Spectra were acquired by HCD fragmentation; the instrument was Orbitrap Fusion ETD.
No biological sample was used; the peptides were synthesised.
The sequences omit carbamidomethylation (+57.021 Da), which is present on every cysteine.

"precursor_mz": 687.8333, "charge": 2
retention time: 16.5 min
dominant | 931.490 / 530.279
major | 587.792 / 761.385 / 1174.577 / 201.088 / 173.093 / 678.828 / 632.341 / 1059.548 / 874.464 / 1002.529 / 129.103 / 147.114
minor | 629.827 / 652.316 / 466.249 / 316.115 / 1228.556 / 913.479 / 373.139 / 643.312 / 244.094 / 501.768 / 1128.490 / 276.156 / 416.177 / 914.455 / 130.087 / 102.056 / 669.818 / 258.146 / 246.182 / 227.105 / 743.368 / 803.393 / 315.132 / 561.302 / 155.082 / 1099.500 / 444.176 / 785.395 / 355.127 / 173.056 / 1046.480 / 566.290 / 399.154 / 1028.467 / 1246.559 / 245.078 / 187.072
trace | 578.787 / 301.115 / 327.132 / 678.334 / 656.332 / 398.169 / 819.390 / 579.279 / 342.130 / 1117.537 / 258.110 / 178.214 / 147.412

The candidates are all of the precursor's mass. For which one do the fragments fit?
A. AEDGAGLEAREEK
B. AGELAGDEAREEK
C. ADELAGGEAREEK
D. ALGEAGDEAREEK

(A)
Tally of matched b and y ions: 21 for A, 11 for B, 12 for C and 8 for D.

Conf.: secure
What each peak is: 102.06 immonium E | 129.10 y1-H2O | 130.09 y1-NH3 | 147.11 y1 | 173.06 internal DG | 173.09 a2 | 201.09 b2 | 244.09 internal DGA | 245.08 internal ED | 258.15 y2-H2O | 276.16 y2 | 301.12 internal DGAG | 316.12 b3 | 355.13 b4-H2O | 373.14 b4 | 416.18 a5 | 444.18 b5 | 466.25 y8 2+ | 501.77 y9 2+ | 530.28 y10 2+ | 561.30 y4 | 578.79 y11-H2O 2+ | 579.28 y11-NH3 2+ | 587.79 y11 2+ | 632.34 y5 | 643.31 y12-H2O 2+ | 652.32 y12 2+ | 678.83 p-H2O 2+ | 743.37 y6-H2O | 761.39 y6 | 874.46 y7 | 913.48 y8-H2O | 914.46 y8-NH3 | 931.49 y8 | 1002.53 y9 | 1059.55 y10 | 1099.50 b11 | 1174.58 y11 | 1228.56 b12